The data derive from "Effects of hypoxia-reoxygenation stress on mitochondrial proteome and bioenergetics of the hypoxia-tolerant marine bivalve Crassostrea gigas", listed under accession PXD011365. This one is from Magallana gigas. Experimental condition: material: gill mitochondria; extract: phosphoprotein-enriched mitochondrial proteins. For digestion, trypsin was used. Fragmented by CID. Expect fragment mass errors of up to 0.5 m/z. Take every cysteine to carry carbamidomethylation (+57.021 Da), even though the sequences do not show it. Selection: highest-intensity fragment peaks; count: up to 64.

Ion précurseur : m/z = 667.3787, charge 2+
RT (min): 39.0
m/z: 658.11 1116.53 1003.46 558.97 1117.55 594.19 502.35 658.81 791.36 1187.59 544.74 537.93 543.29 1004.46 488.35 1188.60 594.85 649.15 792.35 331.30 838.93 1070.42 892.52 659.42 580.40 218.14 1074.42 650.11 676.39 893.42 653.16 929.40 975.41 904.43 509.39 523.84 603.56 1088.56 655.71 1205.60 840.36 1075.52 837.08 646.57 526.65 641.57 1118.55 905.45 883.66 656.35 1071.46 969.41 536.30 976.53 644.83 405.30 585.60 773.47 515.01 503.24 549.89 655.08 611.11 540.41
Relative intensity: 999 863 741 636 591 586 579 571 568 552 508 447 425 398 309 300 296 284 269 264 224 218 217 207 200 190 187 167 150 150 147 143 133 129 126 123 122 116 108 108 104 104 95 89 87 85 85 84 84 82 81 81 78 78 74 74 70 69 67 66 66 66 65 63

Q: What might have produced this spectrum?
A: FKERDDLVIAK, almost certain

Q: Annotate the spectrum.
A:
218.14 y(2)
331.30 y(3)
405.30 b(3)
502.35 b(8)^2+
543.29 y(5)
549.89 b(9)-18^2+
558.97 b(9)^2+
594.19 y(10)^2+ or b(10)^2+
658.11 prec-18^2+
676.39 b(5)
773.47 y(7)
791.36 b(6)
792.35 b(6) isotope
904.43 b(7)
905.45 b(7) isotope
929.40 y(8)
1003.46 b(8)
1004.46 b(8) isotope
1088.56 a(9)
1116.53 b(9)
1117.55 b(9) isotope
1187.59 b(10)
1188.60 b(10) isotope